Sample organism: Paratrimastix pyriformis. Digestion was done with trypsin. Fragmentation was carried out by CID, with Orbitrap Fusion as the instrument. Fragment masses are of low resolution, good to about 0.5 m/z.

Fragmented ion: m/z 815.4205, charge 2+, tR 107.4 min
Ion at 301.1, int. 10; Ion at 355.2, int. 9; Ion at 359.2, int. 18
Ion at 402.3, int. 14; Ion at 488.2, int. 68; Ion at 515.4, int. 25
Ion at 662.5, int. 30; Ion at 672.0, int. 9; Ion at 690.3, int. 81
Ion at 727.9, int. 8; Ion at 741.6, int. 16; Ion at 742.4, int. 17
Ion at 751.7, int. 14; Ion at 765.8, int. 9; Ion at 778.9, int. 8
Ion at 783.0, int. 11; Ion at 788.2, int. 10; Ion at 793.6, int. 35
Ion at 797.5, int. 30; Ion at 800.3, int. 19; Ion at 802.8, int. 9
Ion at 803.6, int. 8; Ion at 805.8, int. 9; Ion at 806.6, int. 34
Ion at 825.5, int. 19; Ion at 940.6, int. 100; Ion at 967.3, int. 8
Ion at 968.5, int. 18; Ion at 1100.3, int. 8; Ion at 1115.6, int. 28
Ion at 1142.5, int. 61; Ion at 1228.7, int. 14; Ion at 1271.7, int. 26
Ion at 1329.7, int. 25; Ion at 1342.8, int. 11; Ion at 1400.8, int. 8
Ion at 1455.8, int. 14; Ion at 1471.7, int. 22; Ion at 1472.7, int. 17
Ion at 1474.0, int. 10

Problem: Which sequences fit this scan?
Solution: (tmt)-ATLFYDSDEALR (confidence 0.99)

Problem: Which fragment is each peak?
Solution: [(940.6, "b6"), (690.3, "y6"), (488.2, "y4"), (1142.5, "b8"), (806.6, "precursor-H2O++"), (662.5, "b4"), (797.5, "a5"), (1115.6, "y9"), (1271.7, "b9"), (1329.7, "y11"), (515.4, "b3"), (825.5, "b5"), (359.2, "y3"), (968.5, "y8"), (1228.7, "y10"), (1455.8, "b11"), (402.3, "b2"), (1342.8, "b10"), (301.1, "b1")]

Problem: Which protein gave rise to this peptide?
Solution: Cation channel sperm-associated protein subunit gamma (PAPYR_3365, A0ABQ8UQN5), residues 611 to 622.

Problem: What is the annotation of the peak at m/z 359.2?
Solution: You are looking at y3 at m/z 359.2, which corresponds to the last 3 residues (ALR), charge 1+.